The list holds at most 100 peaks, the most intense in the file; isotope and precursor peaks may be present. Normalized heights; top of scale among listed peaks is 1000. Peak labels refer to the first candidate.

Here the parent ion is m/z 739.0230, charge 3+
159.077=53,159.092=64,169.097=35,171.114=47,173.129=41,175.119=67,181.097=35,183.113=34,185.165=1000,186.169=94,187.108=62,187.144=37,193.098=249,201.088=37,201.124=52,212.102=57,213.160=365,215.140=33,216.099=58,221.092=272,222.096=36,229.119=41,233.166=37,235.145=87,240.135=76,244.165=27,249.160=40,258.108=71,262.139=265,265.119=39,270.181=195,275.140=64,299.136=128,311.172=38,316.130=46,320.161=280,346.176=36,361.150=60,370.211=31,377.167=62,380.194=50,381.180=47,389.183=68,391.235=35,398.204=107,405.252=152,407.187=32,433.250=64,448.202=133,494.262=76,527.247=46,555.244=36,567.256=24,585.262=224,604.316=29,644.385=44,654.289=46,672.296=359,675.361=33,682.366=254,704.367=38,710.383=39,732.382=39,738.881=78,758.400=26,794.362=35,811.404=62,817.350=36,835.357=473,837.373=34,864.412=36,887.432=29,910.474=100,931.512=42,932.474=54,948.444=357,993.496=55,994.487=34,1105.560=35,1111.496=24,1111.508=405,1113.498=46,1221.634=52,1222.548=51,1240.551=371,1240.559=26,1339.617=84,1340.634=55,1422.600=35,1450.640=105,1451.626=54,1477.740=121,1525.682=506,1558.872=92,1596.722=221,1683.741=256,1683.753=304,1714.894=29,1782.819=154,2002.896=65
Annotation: y2 +DK at 262.139 | y3 +D at 377.167 | y4 +A at 448.202 | y5 +H at 585.262 | y6 +S at 672.296 | y7 +Y at 835.357 | y8 +L at 948.444 | y9 +Y at 1111.508 | y10 +E at 1240.551 | y11 +V at 1339.617 | y13 +GT(+27.99) at 1525.682 | y14 +A at 1596.722 | y15 +S at 1683.753 | y16 +V at 1782.819 | y18 +GY at 2002.896 | b2 +LV at 213.160 | b3 +G at 270.181 | y5-18 at 567.256 | y6-18 at 654.289 | y7-18 at 817.350 | y10-18 at 1222.548 | y12-18 at 1450.640 | a2 at 185.165 | int SA at 159.077 | int VS-18 at 169.097 | int VS at 187.108 | int GY-28 at 193.098 | int T(+27.99)V-28 at 201.124 | int SAG at 216.099 | int GY at 221.092 | int T(+27.99)V at 229.119 | int AGT(+27.99) at 258.108 | int VGY at 320.161 | int YLYS at 527.247 | a2 iso1 at 186.169 | int GY iso1 at 222.096
Proposed peptide: LVGYVSAGT(+27.99)VEYLYSHADDK, fairly confident
Modified residues: formylation on T9 | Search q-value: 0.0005 | Source protein: Biotin carboxylase (SMACR_09567, A0A8S8ZG96) | Position in protein: 347-366 | Protein's organism: Sordaria macrospora | Neutral mass: 2214.047 Da | Order not shown by the fragments: L1-V2, G8-T9, D19-K20

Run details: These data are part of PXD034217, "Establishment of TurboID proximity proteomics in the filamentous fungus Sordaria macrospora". Organism of origin: Sordaria macrospora. Sample conditions: material: mycelium; medium: Sordaria Westergaard's medium with 50 nM biotin and 40 mg/L arginine; time: 4 days growth; treatment: biotin boost 10 µM, 30 min; extract: biotin affinity purification (Strep-Tactin). The enzyme used for digestion was trypsin. Analysis was carried out on Q Exactive HF. The software merged each recognised isotope cluster into one peak at charge 1.